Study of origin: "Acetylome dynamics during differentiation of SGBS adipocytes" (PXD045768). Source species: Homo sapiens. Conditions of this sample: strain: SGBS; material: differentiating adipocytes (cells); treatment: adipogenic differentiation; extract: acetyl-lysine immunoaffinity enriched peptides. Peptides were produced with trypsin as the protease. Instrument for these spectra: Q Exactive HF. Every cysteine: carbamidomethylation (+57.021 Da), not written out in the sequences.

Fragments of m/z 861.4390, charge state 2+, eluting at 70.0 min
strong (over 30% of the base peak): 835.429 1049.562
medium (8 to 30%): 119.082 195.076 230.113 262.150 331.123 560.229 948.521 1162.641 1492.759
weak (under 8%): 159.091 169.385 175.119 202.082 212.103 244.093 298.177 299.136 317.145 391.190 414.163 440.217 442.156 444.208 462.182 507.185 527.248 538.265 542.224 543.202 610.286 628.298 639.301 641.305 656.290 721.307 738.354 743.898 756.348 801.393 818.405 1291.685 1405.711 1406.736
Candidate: TQSNEITIPVTFESR (near certain)
Modifications: none; Theoretical neutral mass: 1720.8632 Da; Error: +0.2 ppm; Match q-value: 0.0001; Protein: Heat shock protein beta-1 (HSPB1, P04792)
Fragment assignments:
- 175.119: y1
- 202.082: SN internal
- 212.103: b2-H2O
- 230.113: b2
- 244.093: NE internal
- 262.150: y2
- 298.177: PVT internal
- 299.136: b3-H2O
- 317.145: b3
- 331.123: SNE internal
- 391.190: y3
- 414.163: b4-NH3
- 444.208: SNEI internal
- 538.265: y4
- 542.224: b5-H2O
- 543.202: b5-NH3
- 560.229: b5
- 639.301: y5
- 656.290: b6-NH3
- 756.348: b7-H2O
- 818.405: y7-NH3
- 835.429: y7
- 948.521: y8
- 1049.562: y9
- 1162.641: y10
- 1291.685: y11
- 1492.759: y13